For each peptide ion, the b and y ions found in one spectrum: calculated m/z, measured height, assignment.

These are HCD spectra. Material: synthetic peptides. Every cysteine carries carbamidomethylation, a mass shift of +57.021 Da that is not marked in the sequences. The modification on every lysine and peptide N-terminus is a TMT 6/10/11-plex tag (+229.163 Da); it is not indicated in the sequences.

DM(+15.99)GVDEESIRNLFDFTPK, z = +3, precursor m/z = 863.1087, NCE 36
• 237.168 2 y2++
• 345.197 31 b1
• 376.276 14 y1
• 473.328 100 y2
• 492.233 2 b2
• 574.376 16 y3
• 648.322 5 b4
• 683.888 2 y9++
• 689.330 5 b10++
• 721.445 66 y4
• 740.430 5 y10++
• 746.351 2 b11++
• 763.349 14 b5
• 783.946 16 y11++
• 836.472 29 y5
• 848.467 14 y12++
• 892.392 5 b6
• 912.988 31 y13++
• 933.941 21 b14++
• 970.502 5 y14++
• 983.540 14 y6
• 1007.475 3 b15++
• 1020.036 3 y15++
• 1021.435 7 b7
• 1048.547 14 y16++
• 1057.999 2 b16++
• 1096.624 5 y7
• 1108.467 5 b8
• 1122.064 2 y17++
• 1210.667 7 y8
• 1221.551 3 b9

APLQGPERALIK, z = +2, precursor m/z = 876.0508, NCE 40
• 301.207 100 b1
• 376.276 63 y1
• 398.260 13 b2
• 489.360 23 y2
• 511.344 18 b3
• 539.814 6 b8++
• 556.853 5 y8++
• 575.333 4 b9++
• 602.444 16 y3
• 620.882 2 y9++
• 631.875 7 b10++
• 639.403 23 b4
• 673.481 21 y4
• 688.417 3 b11++
• 696.424 13 b5
• 725.951 40 y11++
• 829.582 16 y5
• 922.520 9 b7
• 1055.677 7 y7
• 1078.621 8 b8
• 1112.699 19 y8
• 1149.658 3 b9
• 1240.757 7 y9
• 1262.742 4 b10
• 1353.842 5 y10
• 1375.826 7 b11
• 1450.894 48 y11

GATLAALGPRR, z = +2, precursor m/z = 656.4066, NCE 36
• 175.119 100 y1
• 287.192 6 b1
• 358.229 9 b2
• 459.276 10 b3
• 485.294 3 y4
• 513.314 1 y10++
• 569.351 33 b10++
• 572.361 10 b4
• 598.378 2 y5
• 643.398 16 b5
• 669.415 3 y6
• 714.435 22 b6
• 740.453 4 y7
• 827.519 19 b7
• 853.537 3 y8
• 884.540 15 b8
• 954.584 4 y9
• 1025.621 2 y10
• 1137.694 59 b10

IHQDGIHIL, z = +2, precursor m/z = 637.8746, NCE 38
• 245.186 6 y2
• 343.254 15 b1
• 362.203 13 b4++
• 382.245 14 y3
• 390.714 68 b5++
• 447.256 13 b6++
• 480.313 19 b2
• 515.785 52 b7++
• 552.350 2 y5
• 572.327 6 b8++
• 608.372 9 b3
• 723.399 28 b4
• 780.420 54 b5
• 893.504 100 b6
• 932.495 2 y8
• 1030.563 4 b7

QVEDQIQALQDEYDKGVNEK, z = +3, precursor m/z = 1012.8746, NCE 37
• 358.229 95 b1
• 376.276 51 y1
• 457.297 40 b2
• 505.318 20 y2
• 566.858 100 y6++
• 586.340 40 b3
• 619.361 31 y3
• 624.372 7 y7++
• 701.367 97 b4
• 705.903 18 y8++
• 770.425 29 y9++
• 775.451 32 y5
• 827.938 6 y10++
• 829.425 72 b5
• 891.967 3 y11++
• 942.509 30 b6
• 948.509 5 y12++
• 984.028 6 y13++
• 1048.057 4 y14++
• 1070.568 24 b7
• 1104.599 3 y15++
• 1132.709 12 y6
• 1141.605 15 b8
• 1160.097 3 b16++
• 1168.629 3 y16++
• 1247.736 5 y7
• 1254.689 8 b9
• 1382.748 4 b10
• 1497.775 4 b11

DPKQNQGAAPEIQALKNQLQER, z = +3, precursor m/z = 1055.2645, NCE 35
• 175.119 41 y1
• 304.162 7 y2
• 345.197 100 b1
• 432.220 10 y3
• 521.308 10 b5++
• 545.304 10 y4
• 572.835 7 y7++
• 585.338 17 b6++
• 613.848 28 b7++
• 629.377 3 y8++
• 649.367 45 b8++
• 664.896 7 y9++
• 684.885 55 b9++
• 728.925 10 y10++
• 733.412 3 b10++
• 785.467 14 y11++
• 787.406 21 y6
• 797.933 24 b11++
• 799.508 7 b3
• 854.475 7 b12++
• 898.515 41 y13++
• 927.566 7 b4
• 934.034 10 y14++
• 969.552 7 y15++
• 998.063 7 y16++
• 1041.609 7 b5
• 1062.092 7 y17++
• 1144.664 10 y7
• 1169.668 7 b6
• 1257.748 7 y8
• 1297.726 10 b8
• 1328.785 14 y9
• 1368.764 10 b9
• 1410.298 28 y21++
• 1456.843 10 y10
• 1495.337 7 b21++
• 1569.927 7 y11
• 1796.023 10 y13

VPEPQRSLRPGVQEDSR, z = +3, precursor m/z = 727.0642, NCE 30
• 175.119 6 y1
• 262.151 67 y2
• 329.239 16 b1
• 377.178 4 y3
• 468.777 1 b6++
• 555.334 11 b3
• 622.323 2 y11++
• 646.885 7 b9++
• 700.374 2 y12++
• 812.929 13 y14++
• 887.422 6 y8
• 902.007 6 b14++
• 925.977 18 y16++
• 959.521 100 b15++
• 1003.037 5 b16++

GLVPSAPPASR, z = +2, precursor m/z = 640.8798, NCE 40
• 175.119 31 y1
• 262.151 5 y2
• 287.192 44 b1
• 400.276 100 b2
• 430.241 7 y4
• 499.344 74 b3
• 527.294 29 y5
• 596.397 1 b4
• 598.331 8 y6
• 683.429 18 b5
• 685.363 6 y7
• 754.466 24 b6
• 782.416 57 y8
• 881.484 10 y9
• 994.568 3 y10

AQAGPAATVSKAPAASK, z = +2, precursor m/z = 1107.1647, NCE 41
• 301.207 98 b1
• 376.276 37 y1
• 429.266 100 b2
• 463.308 22 y2
• 500.303 41 b3
• 534.345 14 y3
• 557.324 52 b4
• 605.382 6 y4
• 654.377 10 b5
• 702.435 52 y5
• 725.414 29 b6
• 773.472 20 y6
• 796.451 26 b7
• 897.499 17 b8
• 996.568 6 b9
• 1083.600 11 b10
• 1440.858 4 b11

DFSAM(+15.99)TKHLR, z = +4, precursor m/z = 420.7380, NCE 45
• 175.119 31 y1
• 213.135 6 y3++
• 288.203 15 y2
• 345.197 100 b1
• 391.764 9 y4++
• 425.262 11 y3
• 442.287 8 y5++
• 492.266 32 b2
• 579.298 24 b3
• 650.335 7 b4

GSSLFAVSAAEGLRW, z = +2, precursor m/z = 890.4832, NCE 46
• 205.097 6 y1
• 287.192 34 b1
• 361.198 19 y2
• 374.224 44 b2
• 461.256 95 b3
• 474.282 6 y3
• 531.304 36 y4
• 574.340 100 b4
• 660.346 3 y5
• 721.408 86 b5
• 731.383 4 y6
• 792.445 68 b6
• 889.453 4 y8
• 891.514 13 b7
• 978.546 9 b8
• 988.521 3 y9
• 1049.583 1 b9
• 1059.558 5 y10
• 1120.620 2 b10
• 1206.627 3 y11
• 1319.711 2 y12
• 1406.743 1 y13
• 1419.768 2 b13

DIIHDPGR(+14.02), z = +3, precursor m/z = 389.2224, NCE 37
• 172.108 13 y3++
• 189.135 24 y1
• 246.156 3 y2
• 298.151 5 y5++
• 343.209 100 y3
• 345.197 60 b1
• 354.716 2 b4++
• 412.229 2 b5++
• 458.281 63 b2
• 571.365 35 b3
• 595.295 3 y5